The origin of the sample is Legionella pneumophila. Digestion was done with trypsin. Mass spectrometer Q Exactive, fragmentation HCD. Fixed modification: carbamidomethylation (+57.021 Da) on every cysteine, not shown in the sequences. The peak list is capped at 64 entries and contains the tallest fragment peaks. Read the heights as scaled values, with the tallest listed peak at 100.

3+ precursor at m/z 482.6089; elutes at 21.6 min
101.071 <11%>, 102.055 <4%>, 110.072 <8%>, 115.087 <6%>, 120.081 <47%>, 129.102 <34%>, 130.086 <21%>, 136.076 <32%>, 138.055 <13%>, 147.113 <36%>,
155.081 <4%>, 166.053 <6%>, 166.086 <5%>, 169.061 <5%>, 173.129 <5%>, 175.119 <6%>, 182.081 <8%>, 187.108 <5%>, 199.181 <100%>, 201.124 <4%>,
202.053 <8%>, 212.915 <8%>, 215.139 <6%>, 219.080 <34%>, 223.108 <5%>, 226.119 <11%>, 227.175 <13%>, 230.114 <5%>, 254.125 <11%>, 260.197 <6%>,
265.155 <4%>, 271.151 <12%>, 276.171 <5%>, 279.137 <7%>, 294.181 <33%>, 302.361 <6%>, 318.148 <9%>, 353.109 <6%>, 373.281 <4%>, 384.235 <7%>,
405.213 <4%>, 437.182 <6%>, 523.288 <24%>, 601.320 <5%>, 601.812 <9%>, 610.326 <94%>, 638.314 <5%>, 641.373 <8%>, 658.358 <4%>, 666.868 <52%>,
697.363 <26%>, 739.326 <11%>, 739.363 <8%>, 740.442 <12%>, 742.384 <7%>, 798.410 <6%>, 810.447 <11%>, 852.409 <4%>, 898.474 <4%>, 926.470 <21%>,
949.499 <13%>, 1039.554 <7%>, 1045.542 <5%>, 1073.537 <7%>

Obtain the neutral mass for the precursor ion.
Taking the proton mass 1.00728 off the m/z and then multiplying by 3 gives 1444.805 Da.

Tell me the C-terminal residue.
Lysine [K].

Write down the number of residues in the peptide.
12 residues.

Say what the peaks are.
101.071 (imm. Q), 120.081 (imm. F), 129.102 (y(1)-H2O), 130.086 (y(1)-NH3), 147.113 (y(1)), 199.181 (a(2)), 215.139 (int. LT), 227.175 (b(2)), 230.114 (int. TQ), 271.151 (int. NR), 276.171 (y(2)-H2O), 294.181 (y(2)), 384.235 (int. INR), 405.213 (y(3)-NH3), 523.288 (y(4)), 601.320 (y(10)-H2O²⁺), 601.812 (y(10)-NH3²⁺), 610.326 (y(10)²⁺), 638.314 (y(5)), 658.358 (y(11)-NH3²⁺), 666.868 (y(11)²⁺), 739.363 (y(6)), 949.499 (y(8))

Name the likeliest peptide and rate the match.
LINRPLTDTQFK
Confidence in the match: near certain

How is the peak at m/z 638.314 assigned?
For m/z 638.314, the assignment is y(5): the last 5 residues (DTQFK), charge 1+.

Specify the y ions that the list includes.
y1, y2, y4, y5, y6, y8, y10 and y11.

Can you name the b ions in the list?
b2.